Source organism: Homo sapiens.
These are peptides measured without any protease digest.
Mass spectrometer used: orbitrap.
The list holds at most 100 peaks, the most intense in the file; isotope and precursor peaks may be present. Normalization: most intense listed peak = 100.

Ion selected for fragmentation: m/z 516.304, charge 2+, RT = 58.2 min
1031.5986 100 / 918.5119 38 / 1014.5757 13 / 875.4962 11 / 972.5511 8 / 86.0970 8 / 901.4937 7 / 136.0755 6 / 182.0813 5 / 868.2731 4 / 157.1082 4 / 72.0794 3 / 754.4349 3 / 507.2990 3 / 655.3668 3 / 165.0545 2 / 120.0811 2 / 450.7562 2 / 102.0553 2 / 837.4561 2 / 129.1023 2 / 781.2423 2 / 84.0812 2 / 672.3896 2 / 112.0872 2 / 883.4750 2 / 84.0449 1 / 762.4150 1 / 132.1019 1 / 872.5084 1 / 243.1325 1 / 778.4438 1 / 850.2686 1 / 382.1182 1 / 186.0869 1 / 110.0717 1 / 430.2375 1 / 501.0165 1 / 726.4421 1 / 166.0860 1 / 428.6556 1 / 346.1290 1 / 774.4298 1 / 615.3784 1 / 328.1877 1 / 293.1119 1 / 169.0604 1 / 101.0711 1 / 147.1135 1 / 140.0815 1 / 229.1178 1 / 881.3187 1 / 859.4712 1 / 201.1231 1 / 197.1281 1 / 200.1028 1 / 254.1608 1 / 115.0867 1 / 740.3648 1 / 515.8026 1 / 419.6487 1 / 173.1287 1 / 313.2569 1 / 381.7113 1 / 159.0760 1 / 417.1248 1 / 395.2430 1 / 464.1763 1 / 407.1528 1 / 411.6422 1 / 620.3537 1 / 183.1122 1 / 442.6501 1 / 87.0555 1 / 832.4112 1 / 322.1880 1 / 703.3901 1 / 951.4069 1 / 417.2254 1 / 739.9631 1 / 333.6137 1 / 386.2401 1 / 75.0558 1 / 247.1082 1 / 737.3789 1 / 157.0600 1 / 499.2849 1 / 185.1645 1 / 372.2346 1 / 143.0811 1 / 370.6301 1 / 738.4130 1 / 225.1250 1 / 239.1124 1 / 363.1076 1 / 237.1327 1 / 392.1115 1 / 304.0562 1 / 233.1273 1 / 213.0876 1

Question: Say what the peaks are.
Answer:
132.1019 y1 +L
615.3784 y5
778.4438 y6 +Y
875.4962 y7 +P
254.1608 b2 +RP
417.2254 b3 +Y
672.3896 b5 +VR
386.2401 b6^2+ +V
450.7562 b7^2+ +E
243.1325 y2-18
499.2849 y4-17
237.1327 b2-17
655.3668 b5-17
328.1877 b5-17^2+
754.4349 b6-17
883.4750 b7-17
507.2990 p-18^2+
1031.5986 p
72.0794 V immonium
84.0449 E-18 immonium
86.0970 L/I immonium
102.0553 E immonium
112.0872 R-17 immonium
136.0755 Y immonium

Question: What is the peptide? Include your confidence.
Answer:
* RPYVRVEL: near certain, 98%

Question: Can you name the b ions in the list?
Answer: b2, b3, b5, b6 and b7.

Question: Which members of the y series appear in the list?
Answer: y1, y5, y6 and y7.

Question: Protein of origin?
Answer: Contactin-associated protein 1 (CNTNAP1, P78357), residues 835 to 842.